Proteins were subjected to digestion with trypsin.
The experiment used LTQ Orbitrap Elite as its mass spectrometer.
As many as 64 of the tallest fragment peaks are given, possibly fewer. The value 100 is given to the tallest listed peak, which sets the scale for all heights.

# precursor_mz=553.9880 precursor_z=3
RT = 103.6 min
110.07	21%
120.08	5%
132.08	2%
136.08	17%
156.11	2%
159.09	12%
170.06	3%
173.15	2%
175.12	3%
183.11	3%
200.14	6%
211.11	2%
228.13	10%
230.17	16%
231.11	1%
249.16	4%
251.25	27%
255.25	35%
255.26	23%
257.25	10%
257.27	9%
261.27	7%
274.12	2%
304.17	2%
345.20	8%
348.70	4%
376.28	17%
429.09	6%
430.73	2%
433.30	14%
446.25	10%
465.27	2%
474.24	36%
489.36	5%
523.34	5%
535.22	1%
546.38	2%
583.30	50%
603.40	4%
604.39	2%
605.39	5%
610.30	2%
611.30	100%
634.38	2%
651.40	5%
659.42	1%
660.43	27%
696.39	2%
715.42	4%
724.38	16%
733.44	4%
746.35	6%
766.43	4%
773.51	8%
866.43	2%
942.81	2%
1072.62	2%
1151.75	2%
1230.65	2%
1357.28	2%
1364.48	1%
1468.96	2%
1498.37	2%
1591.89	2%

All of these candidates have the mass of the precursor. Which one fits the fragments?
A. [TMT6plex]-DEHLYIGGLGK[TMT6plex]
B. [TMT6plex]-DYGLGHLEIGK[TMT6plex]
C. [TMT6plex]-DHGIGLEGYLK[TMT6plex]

Which one? A, [TMT6plex]-DEHLYIGGLGK[TMT6plex]. Looking at matched b and y ions, we get 10 for A, 4 for B and 3 for C.

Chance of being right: 99%
Fragment assignments: 110.07 Imm-H | 136.08 Imm-Y | 228.13 internal IGG | 230.17 tag ion | 345.20 b(1) | 376.28 y(1) | 433.30 y(2) | 446.25 a(2) | 474.24 b(2) | 546.38 y(3) | 583.30 a(3) | 603.40 y(4) | 611.30 b(3) | 660.43 y(5) | 696.39 a(4) | 724.38 b(4) | 773.51 y(6)